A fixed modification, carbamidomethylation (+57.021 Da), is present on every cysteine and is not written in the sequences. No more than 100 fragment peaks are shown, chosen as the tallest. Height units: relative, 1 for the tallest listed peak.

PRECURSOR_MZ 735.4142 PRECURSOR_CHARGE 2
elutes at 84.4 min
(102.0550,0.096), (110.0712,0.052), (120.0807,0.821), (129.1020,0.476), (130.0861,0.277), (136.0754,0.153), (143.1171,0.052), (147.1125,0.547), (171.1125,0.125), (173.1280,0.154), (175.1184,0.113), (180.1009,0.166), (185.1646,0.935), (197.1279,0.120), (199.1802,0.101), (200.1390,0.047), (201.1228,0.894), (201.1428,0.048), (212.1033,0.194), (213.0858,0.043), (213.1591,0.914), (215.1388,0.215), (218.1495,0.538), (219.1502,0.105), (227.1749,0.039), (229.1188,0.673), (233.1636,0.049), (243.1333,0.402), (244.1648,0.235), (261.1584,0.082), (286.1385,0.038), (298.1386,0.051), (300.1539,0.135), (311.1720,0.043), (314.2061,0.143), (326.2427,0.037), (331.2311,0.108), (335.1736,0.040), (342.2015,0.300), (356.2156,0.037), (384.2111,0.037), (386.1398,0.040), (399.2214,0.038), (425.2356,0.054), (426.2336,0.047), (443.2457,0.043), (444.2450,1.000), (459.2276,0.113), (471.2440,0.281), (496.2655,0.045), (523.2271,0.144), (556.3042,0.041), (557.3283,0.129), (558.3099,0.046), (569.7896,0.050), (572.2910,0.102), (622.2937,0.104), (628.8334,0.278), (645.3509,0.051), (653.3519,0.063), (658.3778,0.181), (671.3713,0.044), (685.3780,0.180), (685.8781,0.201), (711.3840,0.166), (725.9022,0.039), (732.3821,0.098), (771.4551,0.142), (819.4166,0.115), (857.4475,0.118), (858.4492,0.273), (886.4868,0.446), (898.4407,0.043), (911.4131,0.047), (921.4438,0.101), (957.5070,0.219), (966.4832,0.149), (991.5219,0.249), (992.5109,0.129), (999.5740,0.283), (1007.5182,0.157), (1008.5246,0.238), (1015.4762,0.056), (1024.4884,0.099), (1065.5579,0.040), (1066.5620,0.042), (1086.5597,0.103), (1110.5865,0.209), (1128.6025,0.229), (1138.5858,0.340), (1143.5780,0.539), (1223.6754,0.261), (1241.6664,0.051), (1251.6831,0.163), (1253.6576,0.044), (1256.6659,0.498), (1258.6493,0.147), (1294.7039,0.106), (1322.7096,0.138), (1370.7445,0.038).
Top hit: DILEIDLTLPAEK
Confidence in the match: medium
Runners-up: DILEIDLTLPEAK - very low
Precursor neutral mass: 1468.814 Da
Identified fragments (best match): immonium E at 102.06, y1-H2O at 129.10, y1-NH3 at 130.09, y1 at 147.11, a2 at 201.12, b2 at 229.12, int PAE at 298.14, a3 at 314.21, b3 at 342.20, int ILE at 356.22, y4-H2O at 426.23, a4 at 443.25, y4 at 444.25, b4 at 471.24, y5 at 557.33, y6 at 658.38, y7 at 771.46, y8 at 886.49, y9 at 999.57, y10 at 1128.60, y11-H2O at 1223.68

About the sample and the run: The material is from Nasonia vitripennis. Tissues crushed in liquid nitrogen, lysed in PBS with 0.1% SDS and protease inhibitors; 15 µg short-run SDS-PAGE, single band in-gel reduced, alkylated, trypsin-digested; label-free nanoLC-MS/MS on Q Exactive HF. Proteins were cut into peptides with trypsin. Instrument = Q Exactive HF.